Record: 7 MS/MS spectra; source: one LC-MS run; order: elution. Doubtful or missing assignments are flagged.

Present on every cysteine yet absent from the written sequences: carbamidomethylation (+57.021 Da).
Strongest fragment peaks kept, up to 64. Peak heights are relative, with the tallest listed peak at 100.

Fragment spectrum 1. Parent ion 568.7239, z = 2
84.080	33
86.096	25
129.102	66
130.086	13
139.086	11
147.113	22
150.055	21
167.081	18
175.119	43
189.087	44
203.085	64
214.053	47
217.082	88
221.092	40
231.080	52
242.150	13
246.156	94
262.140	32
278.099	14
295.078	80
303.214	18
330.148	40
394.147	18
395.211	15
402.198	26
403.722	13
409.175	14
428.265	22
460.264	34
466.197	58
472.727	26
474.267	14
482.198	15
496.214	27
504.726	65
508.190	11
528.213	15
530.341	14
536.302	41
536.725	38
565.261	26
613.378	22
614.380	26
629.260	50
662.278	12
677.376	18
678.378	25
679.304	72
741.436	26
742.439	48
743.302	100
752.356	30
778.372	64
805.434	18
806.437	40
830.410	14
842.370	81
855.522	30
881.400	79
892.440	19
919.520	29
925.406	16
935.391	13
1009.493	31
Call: M(diox)MVNYGM(ox)DK (confidence 0.55) or MM(diox)VNYGM(ox)DK (confidence 0.30)
The fragments leave the site open.
Marked peaks, assuming the first:
- K-NH3 immonium, 84.08
- y1-H2O, 129.10
- y1-NH3, 130.09
- y1, 147.11
- y2, 262.14
- b2, 295.08
- b3, 394.15
- y4-CH4SO, 402.20
- y3, 409.18
- y4, 466.20
- b4, 508.19
- prec-CH4SO++, 536.73
- y5-CH4SO, 565.26
- y5, 629.26
- y6-CH4SO, 679.30
- y6, 743.30
- y7-CH4SO, 778.37
- y7, 842.37

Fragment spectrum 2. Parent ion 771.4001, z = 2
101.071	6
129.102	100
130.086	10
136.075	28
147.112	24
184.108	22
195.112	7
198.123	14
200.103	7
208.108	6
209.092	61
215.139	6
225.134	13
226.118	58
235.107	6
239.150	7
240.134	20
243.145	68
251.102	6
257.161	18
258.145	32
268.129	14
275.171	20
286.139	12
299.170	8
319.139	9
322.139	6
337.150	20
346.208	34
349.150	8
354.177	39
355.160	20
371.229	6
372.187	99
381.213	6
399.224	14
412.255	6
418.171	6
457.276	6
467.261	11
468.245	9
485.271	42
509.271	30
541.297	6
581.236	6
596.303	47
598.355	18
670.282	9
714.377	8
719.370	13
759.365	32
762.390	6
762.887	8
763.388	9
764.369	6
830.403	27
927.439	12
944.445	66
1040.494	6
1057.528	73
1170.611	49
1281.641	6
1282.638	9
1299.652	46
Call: not identified

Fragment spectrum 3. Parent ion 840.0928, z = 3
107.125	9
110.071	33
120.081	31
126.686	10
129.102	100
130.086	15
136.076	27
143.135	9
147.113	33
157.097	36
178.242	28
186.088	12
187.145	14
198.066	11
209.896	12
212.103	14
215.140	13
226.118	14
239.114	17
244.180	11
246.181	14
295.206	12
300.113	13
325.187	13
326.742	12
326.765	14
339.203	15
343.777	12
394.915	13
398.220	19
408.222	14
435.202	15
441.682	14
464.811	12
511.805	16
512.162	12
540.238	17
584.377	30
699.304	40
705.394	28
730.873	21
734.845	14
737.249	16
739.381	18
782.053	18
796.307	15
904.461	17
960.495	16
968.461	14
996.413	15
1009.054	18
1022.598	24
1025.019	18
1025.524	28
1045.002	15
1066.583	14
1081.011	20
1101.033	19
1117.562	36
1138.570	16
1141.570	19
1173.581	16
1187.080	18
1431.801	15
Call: GVQGQEITLDGFNVPNNIPQLVK with a calcium ion in place of two protons (+37.947 Da) (unlocalised) (confidence 0.40) or other (confidence 0.60)
Marked peaks:
- F immonium, 120.08
- a2, 129.10
- y1-NH3, 130.09
- y1, 147.11
- b2, 157.10
- y2, 246.18
- internal NIP, 325.19
- internal IPQ, 339.20
- y9++, 511.81
- y5, 584.38
- y17++, 960.50
- y9, 1022.60
- y18++, 1025.02
- y18++ isotope, 1025.52
- y20++, 1117.56

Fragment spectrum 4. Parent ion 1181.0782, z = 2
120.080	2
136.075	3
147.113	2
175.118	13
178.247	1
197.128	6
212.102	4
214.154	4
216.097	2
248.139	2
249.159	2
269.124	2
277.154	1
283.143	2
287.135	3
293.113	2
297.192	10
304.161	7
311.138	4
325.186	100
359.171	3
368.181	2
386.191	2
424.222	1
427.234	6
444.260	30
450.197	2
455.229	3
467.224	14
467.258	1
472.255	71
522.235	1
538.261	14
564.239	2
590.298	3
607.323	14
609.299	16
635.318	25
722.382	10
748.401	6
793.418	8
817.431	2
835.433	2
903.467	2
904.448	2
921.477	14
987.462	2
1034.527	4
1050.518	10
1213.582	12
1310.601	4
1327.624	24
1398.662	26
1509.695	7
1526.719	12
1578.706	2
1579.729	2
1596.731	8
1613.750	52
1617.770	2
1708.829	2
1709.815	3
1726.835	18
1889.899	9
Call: (+26)-LGQFYISQANYEQALAAYER (confidence 0.90)
Calculated monoisotopic mass: 2360.1437 Da
Bonds covered: 18 of 19
Order not shown by the fragments: L1-G2
Marked peaks:
- F immonium, 120.08
- Y immonium, 136.08
- y1, 175.12
- b2, 197.13
- internal SQ, 216.10
- internal YI-CO, 249.16
- internal YI, 277.15
- internal FY-CO, 283.14
- y2-NH3, 287.14
- internal YE, 293.11
- a3, 297.19
- y2, 304.16
- internal FY, 311.14
- b3, 325.19
- internal FYI, 424.22
- a4, 444.26
- y3-NH3, 450.20
- b4-NH3, 455.23
- y3, 467.22
- b4, 472.26
- y4, 538.26
- a5, 607.32
- y5, 609.30
- b5, 635.32
- y6, 722.38
- b6, 748.40
- y7, 793.42
- b7, 835.43
- y8-H2O, 903.47
- y8-NH3, 904.45
- y8, 921.48
- b9, 1034.53
- y9, 1050.52
- y10, 1213.58
- y11-NH3, 1310.60
- y11, 1327.62
- y12, 1398.66
- y13-NH3, 1509.70
- y13, 1526.72
- y14-NH3, 1596.73
- y14, 1613.75
- y15-H2O, 1708.83
- y15-NH3, 1709.82
- y15, 1726.84
- y16, 1889.90

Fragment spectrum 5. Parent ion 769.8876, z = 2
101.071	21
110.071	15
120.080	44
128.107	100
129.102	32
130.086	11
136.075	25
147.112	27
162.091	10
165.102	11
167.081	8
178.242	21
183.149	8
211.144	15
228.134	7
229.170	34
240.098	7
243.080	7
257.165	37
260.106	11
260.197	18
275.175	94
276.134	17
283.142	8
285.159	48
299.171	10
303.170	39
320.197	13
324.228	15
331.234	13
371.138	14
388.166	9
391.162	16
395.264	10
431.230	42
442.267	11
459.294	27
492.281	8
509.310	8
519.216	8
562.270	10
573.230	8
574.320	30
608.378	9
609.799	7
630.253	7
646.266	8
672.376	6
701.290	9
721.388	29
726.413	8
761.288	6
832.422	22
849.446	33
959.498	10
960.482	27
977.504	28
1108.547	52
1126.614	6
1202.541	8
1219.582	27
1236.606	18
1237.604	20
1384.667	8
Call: (ac)-LFQMQQFDQALK (confidence 0.85) or other (confidence 0.15)
Formula: C70H107N17O20S
Calculated monoisotopic mass: 1537.7599 Da
Bonds covered: 10 of 11
Order not shown by the fragments: L1-F2
Marked peaks:
- Q immonium, 101.07
- F immonium, 120.08
- a1, 128.11
- y1-H2O, 129.10
- y1-NH3, 130.09
- y1, 147.11
- internal QM, 260.11
- y2, 260.20
- a2, 275.18
- internal FQ, 276.13
- b2-H2O, 285.16
- b2, 303.17
- y3, 331.23
- internal QMQ, 388.17
- internal QFD, 391.16
- b3, 431.23
- y4-NH3, 442.27
- y4, 459.29
- b4, 562.27
- y5, 574.32
- y10-H2O++, 609.80
- y6, 721.39
- y7-NH3, 832.42
- y7, 849.45
- y8-H2O, 959.50
- y8-NH3, 960.48
- y8, 977.50
- y9, 1108.55
- y10-NH3, 1219.58
- y10, 1236.61
- y10 isotope, 1237.60

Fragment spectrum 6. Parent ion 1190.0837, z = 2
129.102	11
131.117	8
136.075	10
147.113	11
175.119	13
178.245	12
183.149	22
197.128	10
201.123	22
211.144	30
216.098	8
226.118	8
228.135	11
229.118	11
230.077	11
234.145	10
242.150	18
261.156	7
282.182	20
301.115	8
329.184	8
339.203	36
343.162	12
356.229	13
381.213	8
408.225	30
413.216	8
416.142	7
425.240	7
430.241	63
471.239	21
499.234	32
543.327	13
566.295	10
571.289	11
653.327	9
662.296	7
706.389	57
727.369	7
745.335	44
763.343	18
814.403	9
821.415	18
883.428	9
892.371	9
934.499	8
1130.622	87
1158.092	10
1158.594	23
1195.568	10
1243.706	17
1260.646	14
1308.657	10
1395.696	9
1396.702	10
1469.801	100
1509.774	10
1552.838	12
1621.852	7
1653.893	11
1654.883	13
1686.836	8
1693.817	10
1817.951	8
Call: (+26)-LAAGCYTM(ox)PEIPVIDYLPASR (confidence 0.90)
Calculated monoisotopic mass: 2378.1650 Da
Bonds covered: 15 of 20
Order not shown by the fragments: L1-A2, P9-E10, P12-V13, P18-S20
Marked peaks:
- Y immonium, 136.08
- y1, 175.12
- a2, 183.15
- internal PV, 197.13
- internal ID-CO, 201.12
- b2, 211.14
- internal ID, 229.12
- b3, 282.18
- b4, 339.20
- y4-NH3, 413.22
- internal PVID, 425.24
- y4, 430.24
- a5, 471.24
- b5, 499.23
- y5, 543.33
- b6, 662.30
- y6, 706.39
- b7-H2O, 745.34
- b7, 763.34
- y7, 821.42
- b8-H2O, 892.37
- y8, 934.50
- y10, 1130.62
- prec-CH4SO++, 1158.09
- prec-CH4SO++ isotope, 1158.59
- y11, 1243.71
- y13, 1469.80
- y14-CH4SO, 1552.84
- y15-CH4SO, 1653.89
- y15-CH4SO isotope, 1654.88

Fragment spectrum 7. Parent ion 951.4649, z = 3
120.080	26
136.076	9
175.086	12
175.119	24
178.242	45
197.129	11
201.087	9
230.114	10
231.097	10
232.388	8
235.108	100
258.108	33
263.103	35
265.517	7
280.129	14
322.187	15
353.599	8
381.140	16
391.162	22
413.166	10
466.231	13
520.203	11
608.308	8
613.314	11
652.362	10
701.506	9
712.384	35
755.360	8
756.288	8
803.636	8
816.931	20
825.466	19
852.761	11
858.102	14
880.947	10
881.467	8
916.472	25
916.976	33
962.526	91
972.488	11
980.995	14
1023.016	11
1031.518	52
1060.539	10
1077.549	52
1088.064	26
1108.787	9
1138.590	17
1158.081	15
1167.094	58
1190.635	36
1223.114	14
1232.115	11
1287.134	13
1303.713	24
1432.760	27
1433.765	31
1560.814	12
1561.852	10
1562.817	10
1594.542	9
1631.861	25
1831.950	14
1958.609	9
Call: DFQEGTLTEAEAQELIDHIVM(diox)KFR (confidence 0.85) or other (confidence 0.15)
Formula: C124H194N32O43S
Calculated monoisotopic mass: 2851.3698 Da
Bonds covered: 21 of 23
Order not shown by the fragments: D1-F2, M21-K22
Marked peaks:
- F immonium, 120.08
- y1, 175.12
- internal EA, 201.09
- internal QE-CO, 230.11
- internal TE, 231.10
- a2, 235.11
- internal QE, 258.11
- b2, 263.10
- y2, 322.19
- b3, 391.16
- b4, 520.20
- y4, 613.31
- y10++, 652.36
- y5, 712.38
- y6, 825.47
- y14++, 880.95
- y15++, 916.47
- y15++ isotope, 916.98
- y7, 962.53
- y16-NH3++, 972.49
- y16++, 981.00
- y17++, 1031.52
- y8, 1077.55
- y18++, 1088.06
- y19++, 1138.59
- y20-H2O++, 1158.08
- y20++, 1167.09
- y9, 1190.64
- y22-NH3++, 1287.13
- y10, 1303.71
- y11, 1432.76
- y11 isotope, 1433.77
- y12, 1560.81
- y13, 1631.86
- y15, 1831.95

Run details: The sample is from Prevotella intermedia ATCC 25611 = DSM 20706. Sample conditions: strain: ATCC 25611; medium: brain-heart infusion and tryptic soy broth with hemin, vitamin K and cysteine; time: 24 h growth. Enzymatic digestion was performed using trypsin. Data acquired on Orbitrap Fusion Lumos.